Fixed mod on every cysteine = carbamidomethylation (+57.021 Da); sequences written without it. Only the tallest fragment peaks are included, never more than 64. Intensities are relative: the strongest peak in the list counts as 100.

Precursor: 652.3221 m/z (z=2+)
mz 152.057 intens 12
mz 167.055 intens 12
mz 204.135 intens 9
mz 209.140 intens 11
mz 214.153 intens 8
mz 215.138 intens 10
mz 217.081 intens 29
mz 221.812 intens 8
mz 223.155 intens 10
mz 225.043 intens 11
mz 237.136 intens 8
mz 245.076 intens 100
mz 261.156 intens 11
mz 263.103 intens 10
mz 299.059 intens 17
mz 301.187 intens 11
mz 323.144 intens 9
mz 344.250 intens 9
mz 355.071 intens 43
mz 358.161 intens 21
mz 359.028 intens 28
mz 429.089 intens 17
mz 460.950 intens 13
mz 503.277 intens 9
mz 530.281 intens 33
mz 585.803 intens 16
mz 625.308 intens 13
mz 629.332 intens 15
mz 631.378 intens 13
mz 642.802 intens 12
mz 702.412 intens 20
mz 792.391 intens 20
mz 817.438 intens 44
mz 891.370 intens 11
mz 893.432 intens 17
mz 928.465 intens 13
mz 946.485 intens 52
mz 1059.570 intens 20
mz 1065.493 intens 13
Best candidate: DELEDAKENLK - 99%
Calculated mass: 1302.6303 Da
Precursor mass error: -0.5 ppm
Matched intensity: 50%
Bond coverage: 6 of 10
Protein match: Bifunctional phosphoglucose/phosphomannose isomerase (aq_750, O66954)
Explained peaks:
245.076  b2
946.485  y8
817.438  y7
530.281  y9^2+
217.081  a2
358.161  b3
1059.570  y9
702.412  y6
585.803  y10-18^2+
631.378  y5
928.465  y8-18
503.277  y4

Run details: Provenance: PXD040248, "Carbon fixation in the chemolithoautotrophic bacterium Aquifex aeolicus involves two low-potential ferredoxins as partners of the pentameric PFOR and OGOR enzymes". Organism of origin: Aquifex aeolicus. Cells lysed, total soluble and membrane proteins solubilised in 5% SDS, trypsin digested on S-Trap micro columns; nano-LC C18 (EASY-spray) on Q Exactive Plus, top-10 data-dependent acquisition, Proteome Discoverer/Sequest search. Recorded for this sample: strain: VF5; material: cells; medium: SME mineral medium with thiosulfate under H2/CO2; time: late exponential phase; extract: total protein extract (5% SDS), S-Trap digestion. Digested with trypsin. Peptides were fragmented with HCD.